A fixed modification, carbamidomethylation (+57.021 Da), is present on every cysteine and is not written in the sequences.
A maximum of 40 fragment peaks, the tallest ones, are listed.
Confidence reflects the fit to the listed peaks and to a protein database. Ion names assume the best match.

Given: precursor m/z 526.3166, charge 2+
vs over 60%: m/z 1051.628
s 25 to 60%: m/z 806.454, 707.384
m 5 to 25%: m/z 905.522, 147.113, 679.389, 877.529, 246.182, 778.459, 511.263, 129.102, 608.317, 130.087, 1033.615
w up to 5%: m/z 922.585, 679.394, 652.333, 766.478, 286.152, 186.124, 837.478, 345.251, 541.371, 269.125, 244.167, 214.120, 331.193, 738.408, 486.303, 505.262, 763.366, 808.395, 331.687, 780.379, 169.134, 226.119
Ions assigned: {"147.11": "y_1 +K", "246.18": "y_2 +V", "345.25": "y_3 +V", "541.37": "y_5 +PV", "766.48": "y_7 +PQ", "922.59": "y_8 +R", "286.15": "b_2 +ER", "511.26": "b_4 +PQ", "608.32": "b_5 +P", "707.38": "b_6 +V", "806.45": "b_7 +V", "905.52": "b_8 +V", "129.10": "y_1-H2O", "130.09": "y_1-NH3", "269.13": "b_2-NH3", "679.39": "a_6", "778.46": "a_7", "877.53": "a_8", "1051.63": "precursor", "226.12": "internal PQ"}
Best match: ERPQPVVVK [very high]
Modified residues: none; Elemental formula: C47H82N14O13; Theoretical neutral mass: 1050.6186 Da; Precursor error: +0.1 ppm; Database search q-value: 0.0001; Taxon: Trichoplusia ni; Order taken from the database: P3-Q4

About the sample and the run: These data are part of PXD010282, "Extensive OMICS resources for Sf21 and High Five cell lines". The study's record names Spodoptera frugiperda and Trichoplusia ni. Experimental condition: strain: High Five; material: cells; extract: tryptic peptides, high pH reversed-phase prefractionated; method: MaxQuant Andromeda peak list, HCD FTMS. The protease here was trypsin. Where isotope peaks gave a fragment's charge, it was converted to its singly charged m/z.